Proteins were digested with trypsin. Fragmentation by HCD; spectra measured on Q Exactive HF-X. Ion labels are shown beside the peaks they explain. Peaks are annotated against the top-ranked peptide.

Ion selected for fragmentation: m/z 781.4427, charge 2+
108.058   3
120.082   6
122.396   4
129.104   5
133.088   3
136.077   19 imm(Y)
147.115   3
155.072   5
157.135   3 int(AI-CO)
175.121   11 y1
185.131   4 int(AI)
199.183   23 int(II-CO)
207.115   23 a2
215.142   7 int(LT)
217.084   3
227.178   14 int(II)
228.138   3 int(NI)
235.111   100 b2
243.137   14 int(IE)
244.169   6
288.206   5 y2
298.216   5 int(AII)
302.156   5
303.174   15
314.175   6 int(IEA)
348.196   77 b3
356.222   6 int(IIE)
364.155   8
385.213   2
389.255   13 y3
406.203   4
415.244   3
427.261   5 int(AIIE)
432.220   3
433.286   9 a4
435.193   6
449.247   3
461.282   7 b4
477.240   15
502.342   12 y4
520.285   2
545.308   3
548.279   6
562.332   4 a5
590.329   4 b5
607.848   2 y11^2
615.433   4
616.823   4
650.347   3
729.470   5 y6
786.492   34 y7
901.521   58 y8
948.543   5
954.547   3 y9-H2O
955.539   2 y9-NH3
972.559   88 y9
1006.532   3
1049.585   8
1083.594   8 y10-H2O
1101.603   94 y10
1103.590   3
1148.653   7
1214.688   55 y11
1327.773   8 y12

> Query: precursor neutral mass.
M = (m/z − 1.00728) × 2 = 1560.871 Da.

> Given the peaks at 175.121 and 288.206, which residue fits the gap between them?
Gap of 113.085 observed, consistent with residue mass 113.084 for leucine or isoleucine (L/I).

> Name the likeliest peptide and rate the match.
#1 YAIIEAN(+0.98)GNILTLR [99%]

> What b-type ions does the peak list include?
b2, b3, b4 and b5.